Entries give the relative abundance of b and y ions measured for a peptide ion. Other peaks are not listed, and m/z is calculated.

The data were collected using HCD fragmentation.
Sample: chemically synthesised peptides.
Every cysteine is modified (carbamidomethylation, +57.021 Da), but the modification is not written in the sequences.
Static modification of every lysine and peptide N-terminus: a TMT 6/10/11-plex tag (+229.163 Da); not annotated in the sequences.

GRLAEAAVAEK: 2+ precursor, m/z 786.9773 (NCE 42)
287.192	14	b1
376.276	100	y1
414.250	5	b6 2+
443.293	48	b2
449.769	10	b7 2+
499.303	9	b8 2+
505.318	29	y2
534.822	3	b9 2+
556.377	7	b3
576.355	50	y3
627.414	10	b4
675.424	15	y4
746.461	19	y5
756.457	52	b5
817.498	23	y6
827.494	10	b6
898.531	15	b7
946.541	9	y7
997.599	10	b8
1017.578	9	y8
1068.636	8	b9
1130.662	9	y9
1197.679	22	b10

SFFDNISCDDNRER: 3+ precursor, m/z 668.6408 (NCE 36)
175.119	36	y1
230.635	3	y3 2+
287.656	90	y4 2+
304.162	12	y2
317.202	15	b1
345.170	44	y5 2+
402.683	2	y6 2+
464.271	30	b2
482.699	3	y7 2+
526.215	14	y8 2+
574.306	11	y4
582.757	6	y9 2+
611.339	25	b3
639.778	74	y10 2+
689.333	12	y5
697.292	3	y11 2+
726.366	100	b4
770.826	9	y12 2+
804.359	2	y6
840.409	92	b5
844.360	11	y13 2+
850.880	9	b12 2+
915.402	16	b13 2+
953.493	10	b6
1040.525	3	b7
1051.422	7	y8
1315.583	9	b9
1430.610	8	b10

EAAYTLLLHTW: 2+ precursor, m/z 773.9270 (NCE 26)
205.097	2	y1
306.145	8	y2
430.250	2	b2
443.204	31	y3
501.287	3	b3
556.288	8	y4
621.358	79	b9 2+
664.350	3	b4
669.372	5	y5
671.882	100	b10 2+
878.482	30	b6
991.566	69	b7
1104.650	99	b8
1241.709	7	b9

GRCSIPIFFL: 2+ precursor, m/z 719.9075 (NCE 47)
132.102	7	y1
279.170	18	y2
287.192	6	b1
402.223	30	b5 2+
443.293	14	b2
450.750	100	b6 2+
507.292	15	b7 2+
603.323	6	b3
690.355	26	b4
803.440	26	b5
900.492	8	b6
1013.576	9	b7

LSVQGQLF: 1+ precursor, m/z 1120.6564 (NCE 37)
343.254	49	b1
430.286	100	b2
529.355	51	b3
657.413	51	b4
714.435	29	b5
842.493	45	b6
955.577	7	b7

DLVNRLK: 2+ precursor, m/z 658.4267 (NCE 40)
345.197	65	b1
376.276	50	y1
380.256	4	y4 2+
414.250	11	b5 2+
429.790	3	y5 2+
458.281	38	b2
470.793	2	b6 2+
486.332	100	y6 2+
489.360	30	y2
557.350	30	b3
645.461	4	y3
671.393	13	b4
759.504	9	y4
827.494	16	b5
858.572	11	y5
940.578	6	b6
971.656	44	y6

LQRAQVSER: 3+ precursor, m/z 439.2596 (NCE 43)
175.119	100	y1
304.162	5	y2
314.211	9	b3 2+
343.254	35	b1
391.194	28	y3
413.758	18	b5 2+
423.233	4	y7 2+
471.313	22	b2
487.262	10	y8 2+
490.262	29	y4
506.809	6	b7 2+
571.330	11	b8 2+
618.321	13	y5
689.358	20	y6

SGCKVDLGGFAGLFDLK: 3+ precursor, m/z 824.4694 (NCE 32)
317.202	5	b1
374.224	2	b2
376.276	21	y1
432.773	1	y5 2+
446.260	5	b4 2+
489.360	50	y2
495.794	7	b5 2+
534.254	2	b3
553.307	100	b6 2+
604.387	18	y3
609.849	11	b7 2+
638.360	11	b8 2+
666.871	22	b9 2+
740.405	25	b10 2+
741.414	3	y12 2+
751.455	24	y4
775.924	23	b11 2+
804.434	34	b12 2+
860.976	14	b13 2+
864.539	7	y5
891.512	2	b4
921.561	21	y6
934.511	5	b14 2+
969.577	1	y14 2+
990.581	2	b5
992.024	24	b15 2+
1048.566	3	b16 2+
1049.592	2	y15 2+
1078.103	4	y16 2+
1105.608	9	b6
1139.666	4	y8
1196.688	5	y9
1218.692	3	b7
1253.709	10	y10
1275.713	2	b8
1332.735	3	b9
1366.793	18	y11
1479.803	2	b10
1481.820	4	y12
1550.840	2	b11
1580.889	1	y13
1607.862	2	b12

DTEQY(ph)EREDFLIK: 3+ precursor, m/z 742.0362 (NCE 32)
345.197	26	b1
376.276	48	y1
446.245	4	b2
489.360	21	y2
575.345	16	y7 2+
602.444	14	y3
616.263	12	b7 2+
680.785	10	b8 2+
703.346	10	b4
738.298	100	b9 2+
749.512	58	y4
811.832	8	b10 2+
825.411	9	y10 2+
864.539	10	y5
868.374	7	b11 2+
924.916	6	b12 2+
940.456	17	y12 2+
993.582	7	y6
1075.418	5	b6

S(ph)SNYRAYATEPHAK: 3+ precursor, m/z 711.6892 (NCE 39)
292.690	55	y3 2+
341.216	45	y4 2+
376.276	53	y1
397.169	6	b1
405.737	2	y5 2+
447.313	100	y2
459.208	9	b5 2+
491.780	2	y7 2+
494.726	4	b6 2+
573.311	2	y8 2+
576.258	5	b7 2+
584.372	32	y3
598.244	3	b3
611.776	4	b8 2+
681.424	82	y4
768.412	4	y11 2+
775.348	2	b11 2+
810.467	5	y5
825.433	5	y12 2+
868.950	6	y13 2+
879.396	2	b13 2+
911.515	6	y6
982.552	3	y7
1145.615	2	y8
1216.652	4	y9

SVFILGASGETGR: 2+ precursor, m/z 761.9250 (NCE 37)
175.119	31	y1
232.140	10	y2
317.202	80	b1
333.188	46	y3
416.271	66	b2
462.231	3	y4
519.252	8	y5
563.339	100	b3
606.284	10	y6
676.423	71	b4
677.321	8	y7
734.343	46	y8
789.507	31	b5
846.529	23	b6
847.427	46	y9
917.566	15	b7
960.511	26	y10
1004.598	7	b8
1061.619	3	b9
1107.579	41	y11
1190.662	8	b10
1206.648	18	y12

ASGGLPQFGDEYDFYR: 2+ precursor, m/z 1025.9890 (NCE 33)
175.119	30	y1
301.207	35	b1
338.182	7	y2
388.239	19	b2
445.261	13	b3
485.251	71	y3
502.282	66	b4
615.366	100	b5
763.341	15	y5
840.478	24	b7
892.384	56	y6
987.546	8	b8
1064.432	14	y8
1159.594	16	b10
1211.500	10	y9
1288.637	4	b11
1436.612	40	y11
1566.727	11	b13
1663.739	3	y14
1750.771	7	y15

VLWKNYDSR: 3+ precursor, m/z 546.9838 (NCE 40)
175.119	17	y1
262.151	100	y2
329.239	20	b1
377.178	2	y3
442.323	16	b2
493.334	9	b4 2+
506.275	1	y6 2+
540.241	2	y4
550.355	11	b5 2+
599.314	4	y7 2+
628.402	5	b3
631.887	2	b6 2+
654.284	4	y5
655.856	9	y8 2+
689.400	24	b7 2+
732.916	5	b8 2+
1011.542	2	y6
1197.621	2	y7

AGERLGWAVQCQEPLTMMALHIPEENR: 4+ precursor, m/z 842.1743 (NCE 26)
289.162	17	y2
447.725	17	y7 2+
644.300	100	y5
757.384	33	y6
857.930	50	b13 2+
870.438	67	b21 3+
894.443	50	y7
908.133	50	b22 3+
1013.523	17	b16 2+
1079.043	17	b17 2+
1180.082	33	b19 2+
1236.624	33	b20 2+